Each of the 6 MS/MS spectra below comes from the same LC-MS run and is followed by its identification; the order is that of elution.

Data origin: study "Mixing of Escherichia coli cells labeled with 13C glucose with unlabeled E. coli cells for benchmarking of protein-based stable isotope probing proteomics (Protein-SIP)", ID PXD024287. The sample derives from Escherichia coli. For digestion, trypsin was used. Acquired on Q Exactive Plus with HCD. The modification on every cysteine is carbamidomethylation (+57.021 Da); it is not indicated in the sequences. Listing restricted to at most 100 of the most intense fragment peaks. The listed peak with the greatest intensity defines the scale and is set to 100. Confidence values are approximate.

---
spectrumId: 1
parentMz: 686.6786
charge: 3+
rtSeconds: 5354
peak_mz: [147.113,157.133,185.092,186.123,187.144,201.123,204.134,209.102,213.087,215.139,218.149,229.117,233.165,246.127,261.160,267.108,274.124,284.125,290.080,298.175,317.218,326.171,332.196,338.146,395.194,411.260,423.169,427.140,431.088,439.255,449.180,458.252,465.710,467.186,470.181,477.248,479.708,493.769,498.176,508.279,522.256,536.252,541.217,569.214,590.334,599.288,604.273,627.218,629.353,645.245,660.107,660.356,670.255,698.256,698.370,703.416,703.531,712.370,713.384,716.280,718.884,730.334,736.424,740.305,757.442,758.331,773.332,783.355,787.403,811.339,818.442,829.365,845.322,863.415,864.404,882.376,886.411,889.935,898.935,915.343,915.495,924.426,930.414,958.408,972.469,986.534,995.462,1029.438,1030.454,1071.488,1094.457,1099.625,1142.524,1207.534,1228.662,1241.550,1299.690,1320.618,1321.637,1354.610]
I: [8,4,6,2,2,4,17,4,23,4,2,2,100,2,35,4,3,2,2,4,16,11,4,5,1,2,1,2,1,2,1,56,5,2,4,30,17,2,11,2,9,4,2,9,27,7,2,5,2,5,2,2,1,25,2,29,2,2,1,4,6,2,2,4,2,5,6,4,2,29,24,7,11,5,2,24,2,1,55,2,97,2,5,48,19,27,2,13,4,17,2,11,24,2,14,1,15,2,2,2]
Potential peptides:
#1 LFACEHAEIAPDILCLGK via the M+1 peak (confidence 99%)
PTMs: only the fixed ones | Share of listed intensity explained: 78% | Protein's organism: Escherichia coli | Precursor neutral mass: 2057.014 Da (M+1 peak)
Annotated peaks:
* 147.113 = y1
* 185.092 = internal PD-CO
* 186.123 = y2-H2O
* 201.123 = internal DI-CO
* 204.134 = y2
* 209.102 = internal HA
* 213.087 = internal PD
* 229.117 = internal DI
* 233.165 = a2
* 246.127 = internal LC-CO
* 261.160 = b2
* 267.108 = internal EH
* 274.124 = internal LC
* 284.125 = internal APD
* 290.080 = internal CE
* 317.218 = y3
* 326.171 = internal PDI
* 332.196 = b3
* 338.146 = internal EHA
* 427.140 = internal CEH
* 439.255 = internal PDIL
* 458.252 = y8 2+
* 467.186 = internal EHAE
* 477.248 = y4
* 479.708 = b8 2+
* 493.769 = y9 2+
* 498.176 = internal ACEH
* 536.252 = b9 2+
* 590.334 = y5
* 599.288 = internal PDILC
* 703.416 = y6
* 712.370 = internal PDILCL
* 718.884 = y13 2+
* 730.334 = a6
* 758.331 = b6
* 818.442 = y7
* 829.365 = b7
* 863.415 = y15 2+
* 889.935 = y16-H2O 2+
* 898.935 = y16 2+
* 915.495 = y8
* 930.414 = a8
* 958.408 = b8
* 972.469 = y17 2+
* 986.534 = y9
* 1071.488 = b9
* 1099.625 = y10
* 1142.524 = b10
* 1228.662 = y11
* 1299.690 = y12
* 1354.610 = b12

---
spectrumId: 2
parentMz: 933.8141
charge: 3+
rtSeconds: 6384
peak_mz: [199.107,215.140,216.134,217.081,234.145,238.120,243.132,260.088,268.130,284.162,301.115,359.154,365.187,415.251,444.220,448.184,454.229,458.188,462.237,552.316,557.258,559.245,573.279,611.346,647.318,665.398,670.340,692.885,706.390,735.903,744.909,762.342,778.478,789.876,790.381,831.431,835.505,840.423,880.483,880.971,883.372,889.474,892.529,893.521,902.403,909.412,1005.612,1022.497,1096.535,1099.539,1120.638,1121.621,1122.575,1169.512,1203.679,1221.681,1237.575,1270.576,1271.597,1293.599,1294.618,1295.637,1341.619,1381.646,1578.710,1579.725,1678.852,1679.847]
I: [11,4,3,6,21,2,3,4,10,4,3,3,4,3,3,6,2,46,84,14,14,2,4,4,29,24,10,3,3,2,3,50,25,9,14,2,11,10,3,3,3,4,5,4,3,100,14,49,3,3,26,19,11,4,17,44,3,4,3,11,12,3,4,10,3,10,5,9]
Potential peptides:
#1 STLLHLLGGLDTPTSGDVIFN(+0.98)GQPMSK (confidence 99%)
PTMs: deamidation on N21 | Mass error: +1.6 ppm | Share of listed intensity explained: 81% | Protein's organism: Escherichia coli | Precursor neutral mass: 2798.420 Da
Annotated peaks:
* 199.107 = internal TP
* 215.140 = internal TL
* 216.134 = y2-H2O
* 217.081 = internal DT
* 234.145 = y2
* 260.088 = internal SGD
* 284.162 = b3-H2O
* 301.115 = internal N(+0.98)GQ
* 359.154 = internal SGDV
* 365.187 = y3
* 415.251 = b4
* 444.220 = y4-H2O
* 448.184 = internal FN(+0.98)GQ
* 458.188 = internal PTSGD
* 462.237 = y4
* 552.316 = b5
* 557.258 = internal PTSGDV
* 573.279 = y5-NH3
* 611.346 = b12 2+
* 647.318 = y6
* 665.398 = b6
* 744.909 = b15-H2O 2+
* 762.342 = y7
* 778.478 = b7
* 789.876 = y15 2+
* 790.381 = y15 2+ isotope
* 835.505 = b8
* 889.474 = b18 2+
* 892.529 = b9
* 909.412 = y8
* 1005.612 = b10
* 1022.497 = y9
* 1120.638 = b11
* 1203.679 = b12-H2O
* 1221.681 = b12
* 1293.599 = y12
* 1678.852 = b17
* 1679.847 = b17 isotope

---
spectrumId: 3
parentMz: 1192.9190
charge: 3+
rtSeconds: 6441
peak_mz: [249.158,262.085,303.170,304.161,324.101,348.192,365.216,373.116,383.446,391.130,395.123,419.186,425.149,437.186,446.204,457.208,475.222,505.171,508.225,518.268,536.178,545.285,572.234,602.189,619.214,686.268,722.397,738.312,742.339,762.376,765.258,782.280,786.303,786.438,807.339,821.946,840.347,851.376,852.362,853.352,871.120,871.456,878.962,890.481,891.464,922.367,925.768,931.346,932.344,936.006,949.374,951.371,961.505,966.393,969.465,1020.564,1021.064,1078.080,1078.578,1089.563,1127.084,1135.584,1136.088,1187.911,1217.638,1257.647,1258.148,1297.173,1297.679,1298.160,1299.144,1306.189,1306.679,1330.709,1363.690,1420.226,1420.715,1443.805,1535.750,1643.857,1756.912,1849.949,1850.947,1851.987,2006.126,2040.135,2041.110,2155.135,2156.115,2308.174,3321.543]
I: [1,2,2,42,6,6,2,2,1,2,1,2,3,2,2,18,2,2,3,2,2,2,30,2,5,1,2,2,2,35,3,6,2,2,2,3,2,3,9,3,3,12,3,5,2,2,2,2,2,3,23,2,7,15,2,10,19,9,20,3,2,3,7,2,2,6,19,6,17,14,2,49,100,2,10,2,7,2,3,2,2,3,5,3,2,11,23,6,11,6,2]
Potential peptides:
#1 ALYCTENNPPFDN(+0.98)GLLNAQLLQQAKPFVDER (confidence 90%)
PTMs: deamidation on N13 | Mass error: -0.1 ppm | Share of listed intensity explained: 76% | Protein's organism: Escherichia coli | Precursor neutral mass: 3575.735 Da
Annotated peaks:
* 262.085 = internal CT
* 304.161 = y2
* 324.101 = internal YC
* 348.192 = b3
* 373.116 = internal CTE-H2O
* 391.130 = internal CTE
* 419.186 = y3
* 425.149 = internal YCT
* 437.186 = internal LYC
* 457.208 = internal PPFD
* 505.171 = internal CTEN
* 508.225 = b4
* 545.285 = y9 2+
* 572.234 = internal PPFDN(+0.98)
* 722.397 = y12 2+
* 738.312 = b6
* 762.376 = y6
* 786.438 = y13 2+
* 821.946 = y14 2+
* 852.362 = b7
* 878.962 = y15 2+
* 890.481 = y7
* 949.374 = b8-NH3
* 961.505 = y8
* 966.393 = b8
* 1020.564 = y18 2+
* 1021.064 = y18 2+ isotope
* 1078.080 = y19 2+
* 1078.578 = y19 2+ isotope
* 1089.563 = y9
* 1127.084 = y20-NH3 2+
* 1135.584 = y20 2+
* 1136.088 = y20 2+ isotope
* 1217.638 = y10
* 1257.647 = y22 2+
* 1258.148 = y22 2+ isotope
* 1297.173 = y23-H2O 2+
* 1297.679 = y23-NH3 2+
* 1306.189 = y23 2+
* 1306.679 = y23 2+ isotope
* 1330.709 = y11
* 1420.226 = y25 2+
* 1443.805 = y12
* 1756.912 = y15
* 1851.987 = y16-H2O
* 2040.135 = y18
* 2155.135 = y19

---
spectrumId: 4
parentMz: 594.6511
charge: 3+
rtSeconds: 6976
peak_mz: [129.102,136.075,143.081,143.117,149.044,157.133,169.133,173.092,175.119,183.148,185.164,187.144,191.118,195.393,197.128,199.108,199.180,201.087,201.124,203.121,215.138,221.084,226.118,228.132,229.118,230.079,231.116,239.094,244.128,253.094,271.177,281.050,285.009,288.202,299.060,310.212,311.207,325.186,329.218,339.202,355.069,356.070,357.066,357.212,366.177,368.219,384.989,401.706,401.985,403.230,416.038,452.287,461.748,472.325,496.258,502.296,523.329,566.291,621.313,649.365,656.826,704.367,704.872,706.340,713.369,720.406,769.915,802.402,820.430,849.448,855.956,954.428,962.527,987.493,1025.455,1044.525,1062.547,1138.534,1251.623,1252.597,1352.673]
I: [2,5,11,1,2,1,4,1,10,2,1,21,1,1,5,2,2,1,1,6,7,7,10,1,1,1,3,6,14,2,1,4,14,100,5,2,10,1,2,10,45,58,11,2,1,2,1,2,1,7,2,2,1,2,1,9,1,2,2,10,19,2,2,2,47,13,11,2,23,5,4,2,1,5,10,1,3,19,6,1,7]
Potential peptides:
#1 AATILAEQLEAFVDLR + a sodium ion in place of a proton (+21.982 Da) (site open) (confidence 90%)
Protein's organism: Escherichia coli | Precursor neutral mass: 1780.931 Da
Annotated peaks:
* 143.081 = b2
* 173.092 = internal AT
* 175.119 = y1
* 187.144 = internal TI-CO
* 197.128 = internal TI-H2O
* 201.087 = internal EA
* 201.124 = internal DL-CO
* 215.138 = internal TI
* 226.118 = b3-H2O
* 229.118 = internal DL
* 244.128 = b3
* 271.177 = y2-NH3
* 288.202 = y2
* 325.186 = y5 2+
* 329.218 = a4
* 339.202 = b4-H2O
* 357.212 = b4
* 403.230 = y3
* 452.287 = b5-H2O
* 502.296 = y4
* 523.329 = b6-H2O
* 621.313 = y10 2+
* 649.365 = y5
* 656.826 = y11 2+
* 704.367 = y12-H2O 2+
* 704.872 = y12-H2O 2+ isotope
* 713.369 = y12 2+
* 720.406 = y6
* 769.915 = y13 2+
* 802.402 = b8-H2O
* 849.448 = y7
* 855.956 = y15 2+
* 962.527 = y8
* 1044.525 = b10-H2O
* 1062.547 = b10

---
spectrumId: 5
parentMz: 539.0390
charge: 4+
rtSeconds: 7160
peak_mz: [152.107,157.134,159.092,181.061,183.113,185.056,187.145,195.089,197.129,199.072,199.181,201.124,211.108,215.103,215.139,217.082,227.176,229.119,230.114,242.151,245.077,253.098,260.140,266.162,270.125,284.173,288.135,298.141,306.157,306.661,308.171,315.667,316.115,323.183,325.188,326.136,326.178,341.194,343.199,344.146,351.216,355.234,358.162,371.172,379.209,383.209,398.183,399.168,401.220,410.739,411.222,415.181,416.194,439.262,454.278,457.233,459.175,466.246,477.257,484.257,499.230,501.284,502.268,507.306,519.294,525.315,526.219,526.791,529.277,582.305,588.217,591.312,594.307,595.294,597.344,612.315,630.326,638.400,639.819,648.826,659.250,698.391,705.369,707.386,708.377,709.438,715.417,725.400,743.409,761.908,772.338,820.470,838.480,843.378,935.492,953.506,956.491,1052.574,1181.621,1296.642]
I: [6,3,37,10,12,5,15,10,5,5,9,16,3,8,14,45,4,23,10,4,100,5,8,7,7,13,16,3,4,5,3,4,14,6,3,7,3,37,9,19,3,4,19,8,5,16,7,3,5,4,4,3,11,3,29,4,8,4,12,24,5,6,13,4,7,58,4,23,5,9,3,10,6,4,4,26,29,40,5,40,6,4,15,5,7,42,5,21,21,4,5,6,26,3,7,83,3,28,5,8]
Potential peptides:
#1 LTWTQLLDEVDEALALGHK via the M+1 peak (confidence 99%)
PTMs: none | Share of listed intensity explained: 87% | Protein's organism: Escherichia coli | Precursor neutral mass: 2152.127 Da (M+1 peak)
Annotated peaks:
* 159.092 = immonium W
* 187.145 = a2
* 195.089 = internal GH
* 197.129 = b2-H2O
* 199.181 = internal LL-CO
* 201.124 = internal LD-CO
* 215.103 = internal VD
* 215.139 = b2
* 217.082 = internal DE-CO
* 227.176 = internal LL
* 229.119 = internal LD
* 230.114 = internal TQ
* 242.151 = internal QL
* 245.077 = internal DE
* 260.140 = internal TW-CO
* 266.162 = y2-H2O
* 270.125 = internal TW-H2O
* 284.173 = y2
* 288.135 = internal TW
* 308.171 = internal LGH
* 316.115 = internal DEA
* 323.183 = y3-H2O
* 325.188 = internal TQL-H2O
* 326.136 = internal DEV-H2O
* 341.194 = y3
* 343.199 = internal TQL
* 344.146 = internal DEV
* 355.234 = internal QLL
* 358.162 = internal LDE
* 379.209 = internal ALGH
* 383.209 = b3-H2O
* 398.183 = internal WTQ-H2O
* 401.220 = b3
* 410.739 = y8-H2O 2+
* 415.181 = internal VDEA
* 416.194 = internal WTQ
* 454.278 = y4
* 457.233 = internal LDEV
* 459.175 = internal DEVD
* 477.257 = y9 2+
* 484.257 = b4-H2O
* 502.268 = b4
* 525.315 = y5
* 526.791 = y10 2+
* 529.277 = internal WTQL
* 582.305 = y11-H2O 2+
* 591.312 = y11 2+
* 612.315 = b5-H2O
* 630.326 = b5
* 638.400 = y6
* 639.819 = y12-H2O 2+
* 648.826 = y12 2+
* 705.369 = y13 2+
* 709.438 = y7
* 715.417 = a6
* 725.400 = b6-H2O
* 743.409 = b6
* 761.908 = y14 2+
* 820.470 = y8-H2O
* 838.480 = y8
* 935.492 = y9-H2O
* 953.506 = y9
* 1052.574 = y10
* 1181.621 = y11
* 1296.642 = y12

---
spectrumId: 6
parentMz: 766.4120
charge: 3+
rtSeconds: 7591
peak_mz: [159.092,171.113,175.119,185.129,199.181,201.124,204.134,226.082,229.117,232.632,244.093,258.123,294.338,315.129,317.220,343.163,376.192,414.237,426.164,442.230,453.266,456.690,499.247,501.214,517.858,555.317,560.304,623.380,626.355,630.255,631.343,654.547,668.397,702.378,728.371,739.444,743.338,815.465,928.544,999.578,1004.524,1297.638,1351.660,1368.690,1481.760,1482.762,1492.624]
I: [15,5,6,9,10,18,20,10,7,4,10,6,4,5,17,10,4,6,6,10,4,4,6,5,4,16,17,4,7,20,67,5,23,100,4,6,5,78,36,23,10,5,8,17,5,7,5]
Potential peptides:
#1 GIGDVLIAWENEALLAANELGK via the M+1 peak (confidence 99%)
PTMs: none | Share of listed intensity explained: 79% | Protein's organism: Escherichia coli | Precursor neutral mass: 2296.214 Da (M+1 peak)
Annotated peaks:
* 159.092 = immonium W
* 171.113 = b2
* 185.129 = internal IA
* 204.134 = y2
* 226.082 = internal EN-H2O
* 244.093 = internal EN
* 258.123 = internal AW
* 315.129 = internal NEA
* 317.220 = y3
* 343.163 = b4
* 414.237 = a5
* 442.230 = b5
* 555.317 = b6
* 560.304 = y5
* 631.343 = y6
* 668.397 = b7
* 702.378 = y7
* 739.444 = b8
* 815.465 = y8
* 928.544 = y9
* 999.578 = y10
* 1297.638 = b12
* 1351.660 = b13-NH3
* 1368.690 = b13
* 1481.760 = b14
* 1482.762 = b14 isotope